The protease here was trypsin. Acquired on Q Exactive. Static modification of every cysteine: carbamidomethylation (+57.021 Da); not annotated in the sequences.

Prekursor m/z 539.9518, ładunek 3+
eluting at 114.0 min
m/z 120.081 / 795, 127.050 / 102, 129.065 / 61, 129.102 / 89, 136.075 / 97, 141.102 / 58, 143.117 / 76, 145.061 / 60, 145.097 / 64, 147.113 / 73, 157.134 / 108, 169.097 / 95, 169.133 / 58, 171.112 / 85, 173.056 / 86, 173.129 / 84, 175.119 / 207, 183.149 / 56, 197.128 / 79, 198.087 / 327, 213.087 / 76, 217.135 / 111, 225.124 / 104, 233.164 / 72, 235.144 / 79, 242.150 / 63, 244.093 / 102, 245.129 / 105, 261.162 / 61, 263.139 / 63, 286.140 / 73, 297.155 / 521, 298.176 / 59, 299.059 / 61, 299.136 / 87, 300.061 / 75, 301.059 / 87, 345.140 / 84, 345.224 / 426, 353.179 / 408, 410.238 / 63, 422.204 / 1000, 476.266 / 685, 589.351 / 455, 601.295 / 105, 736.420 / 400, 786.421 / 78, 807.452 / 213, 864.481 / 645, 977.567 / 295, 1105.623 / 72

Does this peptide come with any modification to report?
None to report.

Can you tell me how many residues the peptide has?
16 residues long.

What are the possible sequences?
GDATPAQLGAFLMGLR (prob. 99%)

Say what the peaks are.
120.081 imm. F
129.065 GA internal
141.102 PA-CO internal
143.117 LG-CO internal
145.061 a2
169.097 PA internal
171.112 LG internal
173.056 b2
175.119 y1
233.164 FL-CO internal
242.150 QL internal
244.093 b3
261.162 FL internal
297.155 PAQ internal
345.140 b4
345.224 y3
410.238 PAQL internal
476.266 y4
589.351 y5
736.420 y6
807.452 y7
864.481 y8
977.567 y9
1105.623 y10

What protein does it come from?
Anthranilate phosphoribosyltransferase (trpD, A0ABX6EKH3, Methylocystis rosea), residues 33 to 48.

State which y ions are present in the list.
y1, y3, y4, y5, y6, y7, y8, y9 and y10.